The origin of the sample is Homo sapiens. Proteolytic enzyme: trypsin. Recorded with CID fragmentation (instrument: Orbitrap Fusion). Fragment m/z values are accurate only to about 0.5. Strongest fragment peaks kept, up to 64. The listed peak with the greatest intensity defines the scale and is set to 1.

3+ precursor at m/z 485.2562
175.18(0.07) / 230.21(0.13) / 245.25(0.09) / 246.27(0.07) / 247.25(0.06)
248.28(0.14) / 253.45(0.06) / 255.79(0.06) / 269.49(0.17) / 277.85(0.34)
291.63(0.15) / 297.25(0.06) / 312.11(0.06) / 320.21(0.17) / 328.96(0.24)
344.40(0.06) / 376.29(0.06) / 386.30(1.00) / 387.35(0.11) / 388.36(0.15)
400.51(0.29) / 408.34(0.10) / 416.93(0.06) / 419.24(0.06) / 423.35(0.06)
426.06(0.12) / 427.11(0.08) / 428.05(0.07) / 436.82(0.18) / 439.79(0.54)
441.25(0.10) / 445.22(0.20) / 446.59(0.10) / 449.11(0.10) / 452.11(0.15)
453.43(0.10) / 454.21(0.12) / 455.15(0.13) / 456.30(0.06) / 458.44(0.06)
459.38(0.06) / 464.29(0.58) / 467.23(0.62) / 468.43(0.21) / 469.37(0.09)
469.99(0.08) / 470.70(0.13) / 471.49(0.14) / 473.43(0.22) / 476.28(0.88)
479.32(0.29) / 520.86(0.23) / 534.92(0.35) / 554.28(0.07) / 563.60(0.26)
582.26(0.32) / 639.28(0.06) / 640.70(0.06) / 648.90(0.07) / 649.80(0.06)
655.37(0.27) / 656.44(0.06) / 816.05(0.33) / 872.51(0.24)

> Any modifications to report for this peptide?
Yes. Reportable: a TMT 6/10/11-plex tag on the N-terminus, carbamidomethylation on C5 and acetylation on K6.

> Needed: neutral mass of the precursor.
Result 1452.747 Da; calc: (m/z − 1.00728) × 3.

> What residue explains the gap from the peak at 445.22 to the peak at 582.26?
The gap is 137.04, which matches histidine (H), residue mass 137.06.

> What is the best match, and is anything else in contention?
  [+229.1629]-NTHGC[+57.0215]K[+42.0106]VGPGR (confident)

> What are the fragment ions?
y4	386.30
b6-18(2+)	476.28
b7(2+)	534.92
b3	582.26
prec-18(3+)	479.32
b5(2+)	400.51
y6	655.37
b8(2+)	563.60
y8	872.51
b2	445.22
y8(2+)	436.82
b4(2+)	320.21
b3(2+) or y8(3+)	291.63
y4 M+1	387.35
y7(2+) or b9(3+)	408.34
y1	175.18
y6 M+1	656.44
y3-17	312.11
b4	639.28

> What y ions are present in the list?
y1, y4, y6 and y8.

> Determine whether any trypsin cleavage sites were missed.
None present.

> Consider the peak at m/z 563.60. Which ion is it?
Peak m/z 563.60 -> b8(2+): the first 8 residues (NTHGCKVG), charge 2+.